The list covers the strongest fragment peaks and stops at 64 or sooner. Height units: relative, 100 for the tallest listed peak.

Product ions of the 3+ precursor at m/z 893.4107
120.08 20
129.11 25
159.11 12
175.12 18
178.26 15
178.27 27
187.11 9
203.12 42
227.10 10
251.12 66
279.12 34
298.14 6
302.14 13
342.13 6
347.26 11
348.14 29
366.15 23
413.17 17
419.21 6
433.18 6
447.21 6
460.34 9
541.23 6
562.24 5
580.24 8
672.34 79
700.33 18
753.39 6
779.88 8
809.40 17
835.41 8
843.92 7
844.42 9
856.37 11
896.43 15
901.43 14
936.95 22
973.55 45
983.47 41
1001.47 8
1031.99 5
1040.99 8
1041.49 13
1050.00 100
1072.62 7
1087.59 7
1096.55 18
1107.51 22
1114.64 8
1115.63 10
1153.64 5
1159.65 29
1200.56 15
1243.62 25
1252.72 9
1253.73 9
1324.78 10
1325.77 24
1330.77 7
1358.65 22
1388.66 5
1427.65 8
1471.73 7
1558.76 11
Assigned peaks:
- 175.12: y1
- 672.34: y6
- 809.40: y7
- 896.43: y8
- 983.47: y9
- 1096.55: y10
- 1243.62: y11
- 1358.65: y12
- 1471.73: y13
- 1558.76: y14
- 779.88: y14 2+
- 843.92: y15 2+
- 901.43: y16 2+
- 936.95: y17 2+
- 1001.47: y18 2+
- 1050.00: y19 2+
- 1107.51: y20 2+
- 1200.56: y22 2+
- 279.12: b2
- 366.15: b3
- 580.24: b5
- 835.41: y15-NH3 2+
- 1040.99: y19-H2O 2+
- 1041.49: y19-NH3 2+
- 348.14: b3-H2O
- 447.21: b4-H2O
- 562.24: b5-H2O
- 251.12: a2
- 159.11: internal SV-CO
- 187.11: internal SV
- 227.10: internal PE
- 298.14: internal PEA
- 302.14: internal SVD
- 342.13: internal DPE
- 413.17: internal DPEA
- 433.18: internal MSVD
- 541.23: internal PEADQ
- 120.08: imm(F)
- 844.42: y15 2+ isotope
Sequence: FMSVDPEADQSLDFLSSHPNSAQR
Confidence: 0.99
Lower-ranked matches: n/a
Precursor error: +0.9 ppm | Backbone bonds with an ion: 18 of 23 | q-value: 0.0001 | Protein match: Metalloprotease protein (RHE_CH04027, Q2K315) | Residues: 253-276 | Residues the ladder does not order: F1-M2, P19-Q23

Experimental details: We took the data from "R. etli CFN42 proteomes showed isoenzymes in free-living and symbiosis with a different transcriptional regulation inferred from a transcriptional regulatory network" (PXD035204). The sample comes from Rhizobium etli CFN 42. The digest was prepared with trypsin. Acquired on LTQ with HCD.